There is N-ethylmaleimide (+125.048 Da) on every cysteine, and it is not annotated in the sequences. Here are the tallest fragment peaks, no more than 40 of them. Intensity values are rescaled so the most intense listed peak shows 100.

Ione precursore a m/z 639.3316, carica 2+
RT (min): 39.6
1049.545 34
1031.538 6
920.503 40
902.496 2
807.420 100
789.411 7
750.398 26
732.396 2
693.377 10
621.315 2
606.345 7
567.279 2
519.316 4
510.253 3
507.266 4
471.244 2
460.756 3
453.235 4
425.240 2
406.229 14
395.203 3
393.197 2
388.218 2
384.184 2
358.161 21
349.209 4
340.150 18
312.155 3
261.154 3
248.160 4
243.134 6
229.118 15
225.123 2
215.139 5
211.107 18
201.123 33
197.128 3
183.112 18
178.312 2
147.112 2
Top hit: EVELGGSSIGTTK
ID confidence: near certain
Modified residues: none
Precursor error: -1.9 ppm
Peaks accounted for:
* 147.112 = y1
* 201.123 = a2
* 211.107 = b2-H2O
* 215.139 = internal-EL-CO
* 225.123 = internal-EL-H2O
* 229.118 = b2
* 243.134 = internal-EL
* 248.160 = y2
* 340.150 = b3-H2O
* 349.209 = y3
* 358.161 = b3
* 388.218 = y4-H2O
* 406.229 = y4
* 453.235 = b4-H2O
* 460.756 = y10^2
* 471.244 = b4
* 510.253 = b5-H2O
* 519.316 = y5
* 567.279 = b6-H2O
* 606.345 = y6
* 693.377 = y7
* 750.398 = y8
* 789.411 = y9-H2O
* 807.420 = y9
* 902.496 = y10-H2O
* 920.503 = y10
* 1031.538 = y11-H2O
* 1049.545 = y11

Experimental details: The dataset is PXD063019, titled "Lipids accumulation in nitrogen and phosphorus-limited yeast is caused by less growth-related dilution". The study covers Yarrowia lipolytica and Rhodotorula toruloides. The protein sample was treated with trypsin for digestion. Fragmentation used: HCD.